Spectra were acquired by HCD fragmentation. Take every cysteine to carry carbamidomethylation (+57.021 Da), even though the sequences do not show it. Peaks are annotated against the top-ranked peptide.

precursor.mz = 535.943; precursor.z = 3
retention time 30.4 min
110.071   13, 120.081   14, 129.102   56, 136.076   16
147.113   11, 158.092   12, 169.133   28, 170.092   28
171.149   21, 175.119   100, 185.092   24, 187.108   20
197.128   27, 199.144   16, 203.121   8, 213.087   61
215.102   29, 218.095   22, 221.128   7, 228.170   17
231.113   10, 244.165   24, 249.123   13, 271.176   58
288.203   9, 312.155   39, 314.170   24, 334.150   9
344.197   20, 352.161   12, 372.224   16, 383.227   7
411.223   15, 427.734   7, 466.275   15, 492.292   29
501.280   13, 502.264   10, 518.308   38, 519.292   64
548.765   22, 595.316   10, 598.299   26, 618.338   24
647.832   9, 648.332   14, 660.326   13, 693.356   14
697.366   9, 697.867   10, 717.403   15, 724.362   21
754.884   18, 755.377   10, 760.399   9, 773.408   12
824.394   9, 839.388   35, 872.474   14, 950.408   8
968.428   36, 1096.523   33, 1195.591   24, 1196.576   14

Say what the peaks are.
y1 = 175.119; y3 = 466.275; y4 = 595.316; y5 = 724.362; y6 = 839.388; y7 = 968.428; y8 = 1096.523; y8^2 = 548.765; y9 = 1195.591; y9^2 = 598.299; y10^2 = 647.832; y11^2 = 697.366; y12^2 = 754.884; b2 = 213.087; b3 = 312.155; b4 = 411.223; y1-NH3 = 158.092; y7-H2O = 950.408; a2 = 185.092; a4 = 383.227; internal DVV = 314.170; imm(Y) = 136.076; y11^2 iso1 = 697.867

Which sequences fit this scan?
  PDVVVKEDEEYKR [0.99]

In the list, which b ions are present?
b2, b3 and b4.

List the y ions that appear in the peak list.
y1, y3, y4, y5, y6, y7, y8, y9, y10, y11 and y12.

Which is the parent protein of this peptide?
Acetyl-CoA acetyltransferase, mitochondrial (ACAT1, P24752), residues 246 to 258.